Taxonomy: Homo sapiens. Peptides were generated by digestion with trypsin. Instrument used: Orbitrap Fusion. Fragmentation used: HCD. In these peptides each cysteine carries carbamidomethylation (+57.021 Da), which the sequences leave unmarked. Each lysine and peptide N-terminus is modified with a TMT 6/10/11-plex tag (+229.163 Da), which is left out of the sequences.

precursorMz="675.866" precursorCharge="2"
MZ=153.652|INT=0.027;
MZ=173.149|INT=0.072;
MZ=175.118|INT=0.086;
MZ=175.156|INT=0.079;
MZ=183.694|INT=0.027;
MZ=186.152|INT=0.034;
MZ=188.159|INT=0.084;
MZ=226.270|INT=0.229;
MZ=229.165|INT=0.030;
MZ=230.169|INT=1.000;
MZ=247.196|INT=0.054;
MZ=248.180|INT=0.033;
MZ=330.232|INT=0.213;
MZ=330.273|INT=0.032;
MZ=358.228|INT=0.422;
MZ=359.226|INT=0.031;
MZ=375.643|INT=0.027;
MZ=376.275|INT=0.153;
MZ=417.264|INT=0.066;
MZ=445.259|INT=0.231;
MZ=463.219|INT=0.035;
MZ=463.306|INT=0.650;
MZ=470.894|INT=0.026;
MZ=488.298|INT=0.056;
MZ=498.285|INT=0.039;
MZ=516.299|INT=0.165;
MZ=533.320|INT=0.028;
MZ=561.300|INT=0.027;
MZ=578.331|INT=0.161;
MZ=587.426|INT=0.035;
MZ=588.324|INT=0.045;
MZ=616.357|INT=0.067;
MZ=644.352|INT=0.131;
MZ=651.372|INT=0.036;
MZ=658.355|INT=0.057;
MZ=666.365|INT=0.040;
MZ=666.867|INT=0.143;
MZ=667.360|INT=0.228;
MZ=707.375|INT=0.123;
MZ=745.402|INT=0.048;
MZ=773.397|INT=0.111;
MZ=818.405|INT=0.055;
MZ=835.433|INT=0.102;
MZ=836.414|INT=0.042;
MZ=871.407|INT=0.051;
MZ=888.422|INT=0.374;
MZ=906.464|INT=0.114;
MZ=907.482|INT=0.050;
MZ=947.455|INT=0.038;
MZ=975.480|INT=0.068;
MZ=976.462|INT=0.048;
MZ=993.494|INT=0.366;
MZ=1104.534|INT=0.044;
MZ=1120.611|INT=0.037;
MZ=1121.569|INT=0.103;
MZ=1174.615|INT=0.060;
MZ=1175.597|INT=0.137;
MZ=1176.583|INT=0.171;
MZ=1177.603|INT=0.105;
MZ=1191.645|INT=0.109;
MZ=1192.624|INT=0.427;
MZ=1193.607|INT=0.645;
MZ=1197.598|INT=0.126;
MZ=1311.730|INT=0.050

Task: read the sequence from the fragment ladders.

Precursor (2+) at m/z 675.866: neutral mass 1349.717 Da.

y fragments, read from the C-terminus, starting with one water and one proton (19.018):
y1 376.275: +357.257 = K(+229.16)
y2 463.306: +87.031 = S
y3 578.331: +115.025 = D
y4 707.375: +129.044 = E
y5 835.433: +128.058 = Q
y6 906.464: +71.031 = A
y7 993.494: +87.030 = S
Step from the final y ion to the whole peptide (MH+): 357.23 = Q with the terminal +229.16

For the b series, read from the N-terminus and start from a proton (1.007):
b1 358.228: +357.221 = Q with the terminal +229.16
b2 445.259: +87.031 = S
b3 516.299: +71.040 = A
b4 644.352: +128.053 = Q
b5 773.397: +129.045 = E
b6 888.422: +115.025 = D
From: last b ion; to: whole peptide (MH+ - H2O); difference: 444.29 = a gap, perhaps K(+229.16) + S

matched_peptide = QSAQEDSK; calculated_mass = 1349.719 Da.

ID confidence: 0.99
Explained peaks:
230.169 cleaved tag
330.232 a1
358.228 b1
376.275 y1
417.264 a2
445.259 b2
463.306 y2
488.298 a3
498.285 b3-H2O
516.299 b3
561.300 y3-NH3
578.331 y3
616.357 a4
644.352 b4
707.375 y4
745.402 a5
773.397 b5
818.405 y5-NH3
835.433 y5
888.422 b6
906.464 y6
993.494 y7